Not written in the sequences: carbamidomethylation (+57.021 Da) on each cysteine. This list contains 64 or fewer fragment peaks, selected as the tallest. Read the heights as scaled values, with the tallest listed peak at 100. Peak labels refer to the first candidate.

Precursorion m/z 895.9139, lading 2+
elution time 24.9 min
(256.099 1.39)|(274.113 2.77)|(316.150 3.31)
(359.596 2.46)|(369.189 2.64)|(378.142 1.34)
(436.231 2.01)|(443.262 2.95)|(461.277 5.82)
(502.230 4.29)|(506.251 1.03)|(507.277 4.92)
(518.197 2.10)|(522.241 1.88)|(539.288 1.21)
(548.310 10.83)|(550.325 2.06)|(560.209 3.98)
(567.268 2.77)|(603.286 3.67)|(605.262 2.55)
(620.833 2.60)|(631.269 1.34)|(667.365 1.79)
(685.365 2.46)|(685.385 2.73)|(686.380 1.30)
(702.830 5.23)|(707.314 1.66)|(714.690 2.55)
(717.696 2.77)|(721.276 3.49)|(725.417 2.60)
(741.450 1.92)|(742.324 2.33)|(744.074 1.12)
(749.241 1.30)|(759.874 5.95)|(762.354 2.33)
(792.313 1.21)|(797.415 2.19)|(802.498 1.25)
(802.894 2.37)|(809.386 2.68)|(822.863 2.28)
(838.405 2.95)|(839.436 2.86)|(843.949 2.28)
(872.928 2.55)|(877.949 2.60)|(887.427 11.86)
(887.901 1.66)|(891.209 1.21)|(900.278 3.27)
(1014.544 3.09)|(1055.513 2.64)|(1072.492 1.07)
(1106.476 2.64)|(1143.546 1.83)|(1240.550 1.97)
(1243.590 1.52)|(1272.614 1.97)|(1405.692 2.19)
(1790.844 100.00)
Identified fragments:
m/z 1790.844: precursor+
m/z 548.310: y5+
m/z 461.277: y4+
m/z 702.830: y12++
m/z 316.150: y3-NH3+
m/z 443.262: y4-H2O+
m/z 838.405: y15++
m/z 1106.476: b10+
m/z 685.365: y6+
m/z 802.894: y14++
m/z 822.863: b15++
m/z 1272.614: y11-NH3+
m/z 667.365: y6-H2O+
m/z 256.099: b3-H2O+
m/z 631.269: b6-H2O+
First choice: DASIDFEDVNHSKDAK
Match confidence: good, 90%
Chemical formula: C75H115N21O30
Monoisotopic mass: 1789.8119 Da
Share of listed intensity explained: 54%
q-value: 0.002
Precursor neutral mass: 1789.813 Da
Stretches of unproven order: S3-I4, D5-N10, K13-A15

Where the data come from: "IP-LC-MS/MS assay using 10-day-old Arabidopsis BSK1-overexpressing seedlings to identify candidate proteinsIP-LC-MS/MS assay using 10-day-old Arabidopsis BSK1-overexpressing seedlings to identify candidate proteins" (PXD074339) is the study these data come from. The material is from Arabidopsis thaliana. Recorded for this sample: material: seedlings; time: 10 days; extract: anti-GFP immunoprecipitation. The sample was digested using trypsin. These are CID spectra acquired on timsTOF Pro.